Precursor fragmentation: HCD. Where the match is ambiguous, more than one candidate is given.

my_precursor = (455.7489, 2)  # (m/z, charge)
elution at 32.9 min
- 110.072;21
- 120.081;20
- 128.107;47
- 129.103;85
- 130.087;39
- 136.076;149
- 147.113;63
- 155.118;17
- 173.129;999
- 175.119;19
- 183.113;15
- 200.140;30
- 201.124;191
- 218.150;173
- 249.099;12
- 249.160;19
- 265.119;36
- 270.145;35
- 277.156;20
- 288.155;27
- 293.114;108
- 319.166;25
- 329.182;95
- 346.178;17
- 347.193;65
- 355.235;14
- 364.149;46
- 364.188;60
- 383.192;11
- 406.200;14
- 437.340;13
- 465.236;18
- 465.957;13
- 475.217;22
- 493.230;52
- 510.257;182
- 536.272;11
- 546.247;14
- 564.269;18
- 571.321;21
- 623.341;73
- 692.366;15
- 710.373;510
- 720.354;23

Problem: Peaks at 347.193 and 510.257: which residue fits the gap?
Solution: The separation is 163.064, consistent with tyrosine (Y) at residue mass 163.063.

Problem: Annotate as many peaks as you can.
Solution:
m/z 129.103: y1-18
m/z 130.087: y1-17
m/z 136.076: imm(Y)
m/z 147.113: y1
m/z 173.129: a2
m/z 183.113: b2-18
m/z 200.140: y2-18
m/z 201.124: b2
m/z 218.150: y2
m/z 249.160: internal LY-28
m/z 265.119: internal YE-28
m/z 270.145: b3-18
m/z 277.156: internal LY
m/z 288.155: b3
m/z 293.114: internal YE
m/z 329.182: y3-18
m/z 346.178: internal SLY-18
m/z 347.193: y3
m/z 364.149: internal YEA
m/z 364.188: internal SLY
m/z 406.200: internal LYE
m/z 493.230: y4-17
m/z 510.257: y4
m/z 623.341: y5
m/z 692.366: y6-18
m/z 710.373: y6

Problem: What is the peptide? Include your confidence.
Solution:
1) SLSLYEAK [0.99]